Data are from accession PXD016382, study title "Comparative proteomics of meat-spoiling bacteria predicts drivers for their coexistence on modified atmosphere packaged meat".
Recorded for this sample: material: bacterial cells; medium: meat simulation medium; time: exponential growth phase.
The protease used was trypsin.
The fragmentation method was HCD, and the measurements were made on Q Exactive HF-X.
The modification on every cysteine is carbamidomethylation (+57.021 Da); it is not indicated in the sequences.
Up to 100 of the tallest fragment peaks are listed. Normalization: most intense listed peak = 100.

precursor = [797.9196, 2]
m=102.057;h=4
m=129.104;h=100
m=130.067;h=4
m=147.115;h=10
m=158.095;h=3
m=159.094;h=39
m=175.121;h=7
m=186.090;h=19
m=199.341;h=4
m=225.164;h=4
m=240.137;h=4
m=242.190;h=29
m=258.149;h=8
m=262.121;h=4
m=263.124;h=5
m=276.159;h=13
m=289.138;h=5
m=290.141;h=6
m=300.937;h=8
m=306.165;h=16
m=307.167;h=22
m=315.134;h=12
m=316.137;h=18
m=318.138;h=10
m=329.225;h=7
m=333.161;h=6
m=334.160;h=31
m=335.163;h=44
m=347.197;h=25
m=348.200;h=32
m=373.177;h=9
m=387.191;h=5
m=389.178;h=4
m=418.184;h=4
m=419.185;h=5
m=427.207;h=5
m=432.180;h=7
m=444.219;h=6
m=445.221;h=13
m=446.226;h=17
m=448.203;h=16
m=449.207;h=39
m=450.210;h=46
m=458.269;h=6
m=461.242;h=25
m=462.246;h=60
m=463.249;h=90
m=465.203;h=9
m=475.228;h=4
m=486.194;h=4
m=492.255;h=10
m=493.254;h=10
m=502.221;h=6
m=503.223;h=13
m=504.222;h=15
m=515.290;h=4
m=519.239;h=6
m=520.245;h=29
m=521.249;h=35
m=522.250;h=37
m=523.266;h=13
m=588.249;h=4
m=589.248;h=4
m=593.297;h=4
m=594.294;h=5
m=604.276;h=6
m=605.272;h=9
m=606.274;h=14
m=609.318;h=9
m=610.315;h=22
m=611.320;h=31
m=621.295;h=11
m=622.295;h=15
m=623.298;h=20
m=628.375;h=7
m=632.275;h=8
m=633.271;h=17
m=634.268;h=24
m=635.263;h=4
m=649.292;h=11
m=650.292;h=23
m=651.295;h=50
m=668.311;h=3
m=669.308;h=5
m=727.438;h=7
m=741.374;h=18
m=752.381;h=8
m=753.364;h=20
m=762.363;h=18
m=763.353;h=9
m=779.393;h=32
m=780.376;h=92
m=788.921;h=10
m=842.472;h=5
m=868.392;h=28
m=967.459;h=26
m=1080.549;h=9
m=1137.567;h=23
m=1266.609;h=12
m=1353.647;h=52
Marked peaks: y1 (175.121) | y4 (523.266) | y6 (753.364) | y7 (868.392) | y8 (967.459) | y9 (1080.549) | y10 (1137.567) | y11 (1266.609) | y12 (1353.647) | y13++ (741.374) | b2 (242.190) | b3 (329.225) | b4 (458.269) | b5 (515.290) | b6 (628.375) | b7 (727.438) | b8 (842.472) | y1-NH3 (158.095) | y8-H2O++ (475.228) | b2-NH3 (225.164) | int(SEGL) (387.191) | Imm-E (102.057)
Proposed peptide: LKSEGLVDTEGYQR 99%
Modified residues: none
Molecular formula: C68H111N19O25
Monoisotopic mass: 1593.7999 Da
Precursor error: +15.5 ppm
Cleavages seen: 10 of 13
Species: Brochothrix thermosphacta
Observed mass: 1593.825 Da
Order taken from the database: T9-E10, G11-Q13